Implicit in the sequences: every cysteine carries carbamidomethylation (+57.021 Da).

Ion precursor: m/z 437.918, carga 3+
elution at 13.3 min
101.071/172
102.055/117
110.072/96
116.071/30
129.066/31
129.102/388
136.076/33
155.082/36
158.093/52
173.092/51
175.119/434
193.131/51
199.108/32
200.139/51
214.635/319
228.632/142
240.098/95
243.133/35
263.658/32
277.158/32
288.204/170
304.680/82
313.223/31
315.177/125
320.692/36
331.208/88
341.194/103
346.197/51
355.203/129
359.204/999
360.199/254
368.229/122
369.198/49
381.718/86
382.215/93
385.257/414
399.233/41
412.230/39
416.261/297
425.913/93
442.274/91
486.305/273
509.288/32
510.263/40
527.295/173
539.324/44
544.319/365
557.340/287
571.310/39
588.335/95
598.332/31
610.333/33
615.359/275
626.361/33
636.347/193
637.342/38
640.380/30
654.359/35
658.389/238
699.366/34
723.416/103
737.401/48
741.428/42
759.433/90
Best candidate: RTTPPTTATPIR [very strong, 99%]
Backbone bonds with an ion: 9 of 11; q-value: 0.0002; Source protein: Fibronectin (FN1, P02751); Location: 2150-2161; Taxon: Homo sapiens
What each peak is: internal TA-H2O = 155.082; y1-NH3+ = 158.093; internal TA = 173.092; y1+ = 175.119; y3++ = 193.131; internal TP = 199.108; b4++ = 228.632; b5++ = 277.158; y2+ = 288.204; y6-H2O++ = 320.692; a3+ = 331.208; b3-H2O+ = 341.194; b3+ = 359.204; y3-NH3+ = 368.229; b7-H2O++ = 369.198; y3+ = 385.257; y4+ = 486.305; y5+ = 557.340; a6+ = 626.361; b6-H2O+ = 636.347; y6-H2O+ = 640.380; b6+ = 654.359; y6+ = 658.389; b7-H2O+ = 737.401; y7-H2O+ = 741.428; y7+ = 759.433

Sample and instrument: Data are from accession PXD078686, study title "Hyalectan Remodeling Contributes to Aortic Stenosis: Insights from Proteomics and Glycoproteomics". Sample species: Homo sapiens. Recorded for this sample: material: aortic valve leaflet; extract: 4 M guanidine hydrochloride extract (core matrisome), deglycosylated. The digesting enzyme was trypsin. Acquired on Q Exactive HF with HCD.